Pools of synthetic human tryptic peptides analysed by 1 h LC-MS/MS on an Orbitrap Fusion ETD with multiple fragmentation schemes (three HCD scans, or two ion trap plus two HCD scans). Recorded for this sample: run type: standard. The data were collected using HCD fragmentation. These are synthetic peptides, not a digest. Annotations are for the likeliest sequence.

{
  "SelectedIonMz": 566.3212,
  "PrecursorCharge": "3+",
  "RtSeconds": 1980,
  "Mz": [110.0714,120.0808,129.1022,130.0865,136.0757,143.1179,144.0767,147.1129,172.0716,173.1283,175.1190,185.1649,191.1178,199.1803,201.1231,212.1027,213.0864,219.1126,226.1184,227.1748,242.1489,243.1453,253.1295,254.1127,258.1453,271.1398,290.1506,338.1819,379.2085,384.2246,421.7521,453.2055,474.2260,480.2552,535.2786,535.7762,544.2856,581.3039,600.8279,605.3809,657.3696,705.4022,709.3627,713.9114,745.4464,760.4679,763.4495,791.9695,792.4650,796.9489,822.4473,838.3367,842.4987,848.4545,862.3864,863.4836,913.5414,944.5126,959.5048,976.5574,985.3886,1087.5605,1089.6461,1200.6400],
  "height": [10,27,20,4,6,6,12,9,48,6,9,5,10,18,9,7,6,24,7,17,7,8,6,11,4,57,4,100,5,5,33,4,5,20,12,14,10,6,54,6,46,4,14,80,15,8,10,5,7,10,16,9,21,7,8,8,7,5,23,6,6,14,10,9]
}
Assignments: [(338.1819, "y2"), (713.9114, "y11++"), (271.1398, "b3"), (600.8279, "y9++"), (172.0716, "b2"), (657.3696, "y10++"), (959.5048, "y7"), (480.2552, "y7++"), (199.1803, "internal LI-CO"), (227.1748, "internal LI"), (822.4473, "y6"), (535.7762, "y8-NH3++"), (1087.5605, "y8"), (709.3627, "y5"), (535.2786, "y8-H2O++"), (144.0767, "a2"), (254.1127, "b3-NH3"), (544.2856, "y8++"), (763.4495, "y12++"), (110.0714, "imm H"), (1200.6400, "y9"), (175.1190, "y1"), (243.1453, "a3"), (242.1489, "internal IQ"), (581.3039, "y4"), (136.0757, "imm Y"), (253.1295, "b3-H2O"), (379.2085, "internal IQH"), (384.2246, "b4"), (453.2055, "y3"), (705.4022, "y11-NH3++")]
Assignment: NGVLIIQHLQKDYR, 99%
Formula: C76H125N23O21
Calculated mass: 1695.9420 Da
Precursor error: -0.2 ppm
Residues the ladder does not order: N1-G2